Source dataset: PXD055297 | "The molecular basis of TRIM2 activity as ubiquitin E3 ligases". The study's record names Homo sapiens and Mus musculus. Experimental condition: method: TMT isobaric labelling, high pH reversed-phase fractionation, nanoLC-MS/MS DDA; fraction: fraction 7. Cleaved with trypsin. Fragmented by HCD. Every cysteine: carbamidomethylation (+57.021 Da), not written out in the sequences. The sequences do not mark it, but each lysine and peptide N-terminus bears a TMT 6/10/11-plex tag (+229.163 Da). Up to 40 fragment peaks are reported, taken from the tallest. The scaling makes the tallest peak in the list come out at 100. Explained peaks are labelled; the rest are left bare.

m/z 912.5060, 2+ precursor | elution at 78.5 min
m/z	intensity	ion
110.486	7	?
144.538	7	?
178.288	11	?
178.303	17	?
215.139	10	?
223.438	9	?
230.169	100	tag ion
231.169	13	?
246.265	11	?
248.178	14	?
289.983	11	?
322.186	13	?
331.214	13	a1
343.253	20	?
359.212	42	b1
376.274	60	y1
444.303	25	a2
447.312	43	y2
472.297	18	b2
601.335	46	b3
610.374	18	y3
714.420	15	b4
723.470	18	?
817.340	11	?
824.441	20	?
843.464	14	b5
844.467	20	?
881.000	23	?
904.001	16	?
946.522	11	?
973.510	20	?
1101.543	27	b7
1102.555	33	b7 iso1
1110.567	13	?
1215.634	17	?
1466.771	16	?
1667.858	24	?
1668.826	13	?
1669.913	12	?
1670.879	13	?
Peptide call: ELELEEELYAK (secure, 99%)
Elemental formula: C77[13C]8H136N14[15N]2O27; Error: +0.2 ppm; Intensity explained: 54%; Bond coverage: 9 of 10